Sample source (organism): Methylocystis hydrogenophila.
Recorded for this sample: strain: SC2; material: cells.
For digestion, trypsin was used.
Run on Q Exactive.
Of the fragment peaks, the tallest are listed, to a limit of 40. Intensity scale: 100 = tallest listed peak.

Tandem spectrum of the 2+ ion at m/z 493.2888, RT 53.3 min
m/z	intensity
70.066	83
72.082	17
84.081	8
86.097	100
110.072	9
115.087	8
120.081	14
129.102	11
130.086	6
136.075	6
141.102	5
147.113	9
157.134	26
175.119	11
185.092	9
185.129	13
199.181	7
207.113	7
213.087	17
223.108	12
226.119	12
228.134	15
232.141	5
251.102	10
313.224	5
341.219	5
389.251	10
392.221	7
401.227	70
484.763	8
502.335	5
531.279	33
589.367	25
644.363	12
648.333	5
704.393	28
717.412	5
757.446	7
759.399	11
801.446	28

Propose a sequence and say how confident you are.
LAPDSLITR, secure, 99%

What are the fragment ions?
175.12 y1 | 389.25 y3 | 502.34 y4 | 589.37 y5 | 704.39 y6 | 801.45 y7 | 401.23 y7++ | 185.13 b2 | 392.22 y7-H2O++ | 157.13 a2 | 185.09 internal PD-CO | 213.09 internal PD | 70.07 P immonium | 86.10 L/I immonium

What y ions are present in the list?
y1, y3, y4, y5, y6 and y7.

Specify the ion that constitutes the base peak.
The peak at m/z 86.097 is the ion L/I immonium, which here means the immonium ion of leucine or isoleucine.

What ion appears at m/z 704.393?
m/z: 704.393 | Ion: y6 | Description: the last 6 residues (DSLITR), charge 1+